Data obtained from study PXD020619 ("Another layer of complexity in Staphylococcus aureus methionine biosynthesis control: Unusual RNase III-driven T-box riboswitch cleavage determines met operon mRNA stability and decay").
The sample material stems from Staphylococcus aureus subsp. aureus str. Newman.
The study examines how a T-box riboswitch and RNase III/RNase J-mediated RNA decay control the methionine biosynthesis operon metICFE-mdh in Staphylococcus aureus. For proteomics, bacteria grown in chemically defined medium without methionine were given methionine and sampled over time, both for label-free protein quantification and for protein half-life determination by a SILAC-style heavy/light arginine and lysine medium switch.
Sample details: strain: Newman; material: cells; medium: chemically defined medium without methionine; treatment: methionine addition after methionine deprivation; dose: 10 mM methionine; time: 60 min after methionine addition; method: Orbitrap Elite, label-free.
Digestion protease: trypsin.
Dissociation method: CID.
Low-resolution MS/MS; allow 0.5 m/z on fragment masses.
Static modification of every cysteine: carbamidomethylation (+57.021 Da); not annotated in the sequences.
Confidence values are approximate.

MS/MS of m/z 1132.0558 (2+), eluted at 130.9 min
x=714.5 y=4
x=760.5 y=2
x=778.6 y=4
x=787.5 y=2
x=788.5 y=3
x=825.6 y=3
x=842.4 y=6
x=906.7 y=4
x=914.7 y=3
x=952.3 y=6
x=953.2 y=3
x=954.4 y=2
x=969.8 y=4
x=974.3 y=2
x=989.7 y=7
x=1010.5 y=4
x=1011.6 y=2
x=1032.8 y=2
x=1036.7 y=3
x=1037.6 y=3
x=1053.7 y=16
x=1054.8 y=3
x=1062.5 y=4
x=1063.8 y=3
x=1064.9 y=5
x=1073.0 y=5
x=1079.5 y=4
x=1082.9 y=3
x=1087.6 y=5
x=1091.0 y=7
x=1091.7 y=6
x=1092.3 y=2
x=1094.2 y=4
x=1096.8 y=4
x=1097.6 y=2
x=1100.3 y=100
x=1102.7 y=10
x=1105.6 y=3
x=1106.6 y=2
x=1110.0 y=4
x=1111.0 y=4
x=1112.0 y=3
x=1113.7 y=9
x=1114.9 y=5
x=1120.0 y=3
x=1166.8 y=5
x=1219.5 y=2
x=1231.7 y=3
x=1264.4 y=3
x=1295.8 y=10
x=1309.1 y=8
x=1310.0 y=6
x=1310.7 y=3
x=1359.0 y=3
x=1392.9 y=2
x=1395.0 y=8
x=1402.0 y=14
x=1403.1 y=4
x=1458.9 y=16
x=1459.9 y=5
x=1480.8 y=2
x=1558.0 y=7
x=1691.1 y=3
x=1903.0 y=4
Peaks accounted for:
  778.6 y6
  906.7 y7
  1053.7 y8
  1166.8 y9
  1295.8 y10
  1458.9 y11
  1558.0 y12
  1903.0 y15
  1097.6 b9
  760.5 y6-H2O
  787.5 b7-H2O
  788.5 b7-NH3
  1079.5 b9-H2O
  1054.8 y8 13C
  1459.9 y11 13C
Proposed sequence: FNVSEEVYEIFQNTM[Oxidation]LKR
Estimated probability: 90%
Could also be: none in contention
Molecular formula: C101H155N25O32S; Theoretical neutral mass: 2262.0991 Da; Mass error: -0.9 ppm; Explained intensity: 22%; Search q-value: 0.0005; Source protein: Transketolase (tkt, P66962); Protein positions: 285-302; Precursor neutral mass: 2262.097 Da; Residues the ladder does not order: F1-V3, S4-E6, N13-R18